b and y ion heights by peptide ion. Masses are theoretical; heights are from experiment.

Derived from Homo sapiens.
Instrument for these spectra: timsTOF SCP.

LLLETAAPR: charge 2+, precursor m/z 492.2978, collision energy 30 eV
272.172,"52" "y2"
343.209,"32" "y3"
414.246,"46" "y4"
515.294,"41" "y5"
644.336,"34" "y6"
757.420,"100" "y7"
870.504,"41" "y8"

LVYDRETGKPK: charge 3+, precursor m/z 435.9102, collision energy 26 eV
244.166,"16" "y2"
465.754,"26" "y8²⁺"
530.330,"15" "y5"
547.285,"100" "y9²⁺"
596.820,"25" "y10²⁺"
659.372,"10" "y6"
934.463,"13" "b8"

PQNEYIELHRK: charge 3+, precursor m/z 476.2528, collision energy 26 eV
220.640,"40" "y3²⁺"
277.182,"37" "y4²⁺"
303.214,"29" "y2"
340.162,"35" "b3"
341.703,"35" "y5²⁺"
398.245,"28" "y6²⁺"
440.273,"75" "y3"
469.204,"66" "b4"
479.777,"39" "y7²⁺"
544.298,"49" "y8²⁺"
553.357,"41" "y4"
601.320,"24" "y9²⁺"
632.267,"100" "b5"
665.349,"57" "y10²⁺"
682.399,"89" "y5"
745.352,"50" "b6"
795.484,"15" "y6"
874.394,"26" "b7"
958.547,"21" "y7"
1087.589,"11" "y8"

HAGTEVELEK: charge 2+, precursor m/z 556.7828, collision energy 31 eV
276.155,"64" "y2"
389.239,"45" "y3"
496.215,"53" "b5"
518.282,"53" "y4"
595.283,"100" "b6"
724.326,"63" "b7"
746.393,"31" "y6"
837.410,"43" "b8"
904.462,"43" "y8"
966.453,"66" "b9"
975.499,"17" "y9"

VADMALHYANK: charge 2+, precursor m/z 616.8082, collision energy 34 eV
286.140,"84" "b3"
332.193,"100" "y3"
488.217,"99" "b5"
495.256,"62" "y4"
632.315,"72" "y5"
738.360,"88" "b7"
745.399,"70" "y6"
816.436,"88" "y7"
947.477,"100" "y8"
1062.504,"54" "y9"
1133.541,"61" "y10"

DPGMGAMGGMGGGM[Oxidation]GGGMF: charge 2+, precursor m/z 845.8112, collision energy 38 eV
270.108,"50" "b3"
297.127,"100" "y2"
354.148,"54" "y3"
401.149,"48" "b4"
411.170,"71" "y4"
458.170,"53" "b5"
468.191,"71" "y5"
529.208,"53" "b6"
615.227,"41" "y6"
660.248,"80" "b7"
672.248,"63" "y7"
717.269,"49" "b8"
729.269,"61" "y8"
774.291,"38" "b9"
786.291,"31" "y9"
905.331,"59" "b10"
962.353,"33" "b11"
1019.374,"37" "b12"
1031.374,"36" "y12"
1076.396,"31" "b13"
1162.415,"67" "y13"
1223.431,"23" "b14"
1290.473,"56" "y15"
1394.496,"37" "b17"

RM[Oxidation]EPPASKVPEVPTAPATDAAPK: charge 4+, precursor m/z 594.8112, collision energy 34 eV
244.166,"82" "y2"
304.144,"45" "b2"
314.150,"39" "b5²⁺"
315.203,"67" "y3"
385.706,"94" "y8²⁺"
386.240,"100" "y4"
421.224,"52" "y9²⁺"
433.186,"55" "b3"
501.267,"22" "y5"
506.766,"69" "b9²⁺"
520.275,"46" "y11²⁺"
530.239,"14" "b4"
569.809,"50" "y12²⁺"
602.314,"96" "y6"
619.814,"65" "b11²⁺"
634.330,"36" "y13²⁺"
669.348,"47" "b12²⁺"
673.352,"76" "y7"
698.329,"35" "b6"
768.398,"24" "b14²⁺"
770.404,"53" "y8"
785.361,"35" "b7"
803.917,"50" "b15²⁺"
841.441,"45" "y9"
913.456,"37" "b8"
942.489,"35" "y10"
1012.524,"35" "b9"

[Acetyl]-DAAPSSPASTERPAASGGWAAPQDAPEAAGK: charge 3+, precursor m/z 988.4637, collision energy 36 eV
346.208,"80" "y4"
606.778,"89" "b12²⁺"
656.320,"62" "y13²⁺"
684.831,"36" "y14²⁺"
726.342,"90" "b15²⁺"
758.368,"21" "y8"
798.368,"89" "b17²⁺"
826.358,"100" "b9"
826.879,"68" "b18²⁺"
827.895,"89" "y18²⁺"
876.421,"84" "y19²⁺"
983.479,"91" "y10"
990.956,"20" "b21²⁺"
1311.633,"35" "y13"
1380.628,"27" "b29²⁺"